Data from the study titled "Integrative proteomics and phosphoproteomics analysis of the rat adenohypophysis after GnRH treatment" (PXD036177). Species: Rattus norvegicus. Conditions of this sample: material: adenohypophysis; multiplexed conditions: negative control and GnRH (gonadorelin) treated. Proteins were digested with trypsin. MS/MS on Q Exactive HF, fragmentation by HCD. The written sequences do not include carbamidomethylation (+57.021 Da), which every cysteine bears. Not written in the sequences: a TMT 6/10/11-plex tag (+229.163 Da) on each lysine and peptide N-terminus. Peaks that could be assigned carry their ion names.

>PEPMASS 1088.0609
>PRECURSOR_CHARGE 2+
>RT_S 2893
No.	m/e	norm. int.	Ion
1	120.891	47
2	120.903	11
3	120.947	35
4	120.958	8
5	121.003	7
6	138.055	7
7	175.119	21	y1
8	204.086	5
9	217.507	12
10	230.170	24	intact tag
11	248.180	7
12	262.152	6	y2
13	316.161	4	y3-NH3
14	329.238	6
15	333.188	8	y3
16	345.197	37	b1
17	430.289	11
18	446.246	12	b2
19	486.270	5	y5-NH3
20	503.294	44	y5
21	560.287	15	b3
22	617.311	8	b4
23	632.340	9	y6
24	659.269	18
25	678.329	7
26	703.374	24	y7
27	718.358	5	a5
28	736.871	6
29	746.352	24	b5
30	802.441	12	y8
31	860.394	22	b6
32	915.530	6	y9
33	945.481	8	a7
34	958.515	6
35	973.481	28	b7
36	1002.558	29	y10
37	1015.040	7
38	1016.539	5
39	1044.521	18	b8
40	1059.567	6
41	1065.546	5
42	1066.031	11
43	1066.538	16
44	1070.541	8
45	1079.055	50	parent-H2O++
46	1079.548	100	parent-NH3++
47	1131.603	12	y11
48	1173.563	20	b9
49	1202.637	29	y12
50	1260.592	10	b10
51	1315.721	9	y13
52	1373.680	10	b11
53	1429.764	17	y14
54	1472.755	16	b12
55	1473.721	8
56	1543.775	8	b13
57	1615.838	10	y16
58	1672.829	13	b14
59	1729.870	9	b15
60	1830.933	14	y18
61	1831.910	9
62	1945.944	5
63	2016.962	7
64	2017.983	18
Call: DTNGENIAESLVAEGLASR - very strong
Molecular formula: C87[13C]4H152N25[15N]O35; Calculated monoisotopic mass: 2174.1018 Da; Share of listed intensity explained: 70%; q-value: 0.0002; From protein: Staphylococcal nuclease domain-containing protein 1 (Snd1, Q66X93); Precursor neutral mass: 2174.107 Da; Residues whose order the peaks leave open: none